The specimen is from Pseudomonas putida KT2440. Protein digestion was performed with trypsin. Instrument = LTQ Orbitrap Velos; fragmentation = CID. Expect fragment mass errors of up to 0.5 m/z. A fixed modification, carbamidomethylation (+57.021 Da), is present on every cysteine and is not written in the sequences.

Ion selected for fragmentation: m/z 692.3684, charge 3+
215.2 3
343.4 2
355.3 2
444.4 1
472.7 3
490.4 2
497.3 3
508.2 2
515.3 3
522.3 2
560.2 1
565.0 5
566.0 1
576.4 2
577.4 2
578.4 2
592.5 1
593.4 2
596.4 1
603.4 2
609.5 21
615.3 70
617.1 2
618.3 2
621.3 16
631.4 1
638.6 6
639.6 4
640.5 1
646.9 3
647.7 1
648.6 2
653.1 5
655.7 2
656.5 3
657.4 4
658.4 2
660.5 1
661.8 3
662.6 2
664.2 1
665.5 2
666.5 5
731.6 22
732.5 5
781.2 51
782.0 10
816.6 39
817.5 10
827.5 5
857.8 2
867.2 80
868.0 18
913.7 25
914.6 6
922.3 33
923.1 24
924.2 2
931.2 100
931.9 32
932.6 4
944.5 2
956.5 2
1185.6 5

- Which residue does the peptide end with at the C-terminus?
  Residue: lysine (K).

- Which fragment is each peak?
  490.4 is y4, 472.7 is y8²⁺, 565.0 is y10²⁺, 638.6 is y11²⁺, 731.6 is y13²⁺, 781.2 is y14²⁺, 867.2 is y16²⁺, 931.2 is y17²⁺, 215.2 is b2, 515.3 is b5, 497.3 is b5-H2O, 621.3 is y17³⁺ or b12-H2O²⁺, 816.6 is y15²⁺ or y7

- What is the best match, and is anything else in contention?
  TLQTAVDAFLAKPNDETLK (0.99)